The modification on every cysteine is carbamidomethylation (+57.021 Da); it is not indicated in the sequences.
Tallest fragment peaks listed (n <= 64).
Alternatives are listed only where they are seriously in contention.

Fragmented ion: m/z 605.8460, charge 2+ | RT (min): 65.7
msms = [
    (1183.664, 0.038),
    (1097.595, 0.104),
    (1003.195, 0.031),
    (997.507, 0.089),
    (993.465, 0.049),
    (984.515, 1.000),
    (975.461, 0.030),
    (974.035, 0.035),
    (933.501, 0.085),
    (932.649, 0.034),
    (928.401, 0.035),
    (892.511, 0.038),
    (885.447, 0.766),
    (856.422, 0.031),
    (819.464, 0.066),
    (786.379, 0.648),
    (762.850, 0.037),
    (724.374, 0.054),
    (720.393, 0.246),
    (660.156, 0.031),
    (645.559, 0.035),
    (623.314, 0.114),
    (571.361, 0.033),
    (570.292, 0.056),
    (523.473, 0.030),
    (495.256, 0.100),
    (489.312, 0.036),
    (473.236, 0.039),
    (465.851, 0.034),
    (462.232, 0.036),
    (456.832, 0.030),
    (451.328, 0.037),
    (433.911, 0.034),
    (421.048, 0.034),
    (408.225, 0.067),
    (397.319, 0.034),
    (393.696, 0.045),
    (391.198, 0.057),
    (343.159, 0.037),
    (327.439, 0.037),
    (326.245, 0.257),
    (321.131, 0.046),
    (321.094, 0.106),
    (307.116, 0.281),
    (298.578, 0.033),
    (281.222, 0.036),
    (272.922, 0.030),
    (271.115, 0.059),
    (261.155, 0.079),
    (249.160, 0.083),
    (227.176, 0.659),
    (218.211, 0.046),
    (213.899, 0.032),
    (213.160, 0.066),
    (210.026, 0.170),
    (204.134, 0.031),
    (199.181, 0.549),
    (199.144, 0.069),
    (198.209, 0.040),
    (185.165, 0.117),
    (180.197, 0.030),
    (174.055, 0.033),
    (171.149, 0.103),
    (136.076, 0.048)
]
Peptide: ILVVYQSFGGK
Chance of being right: 99%
PTMs: none
Elemental formula: C58H91N13O15
Monoisotopic mass: 1209.6758 Da
Error: +1.4 ppm
Matched intensity: 67%
Cleavages seen: 9 of 10
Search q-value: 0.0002
From protein: Flavodoxin (cbdbA1610, A0A916KNH8)
Assigned peaks:
204.134 y2
261.155 y3
408.225 y4
495.256 y5
623.314 y6
786.379 y7
393.696 y7++
885.447 y8
984.515 y9
1097.595 y10
227.176 b2
326.245 b3
391.198 y4-NH3
933.501 b8-NH3
199.181 a2
171.149 int. VV-CO
185.165 int. LV-CO
199.144 int. VV
213.160 int. LV
136.076 imm. Y

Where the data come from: Sample organism: Dehalococcoides mccartyi CBDB1. The sample: strain: CBDB1; material: cells; medium: carbonate-buffered synthetic medium with acetate, hydrogen and 1,2,3-trichlorobenzene. The protease used was trypsin.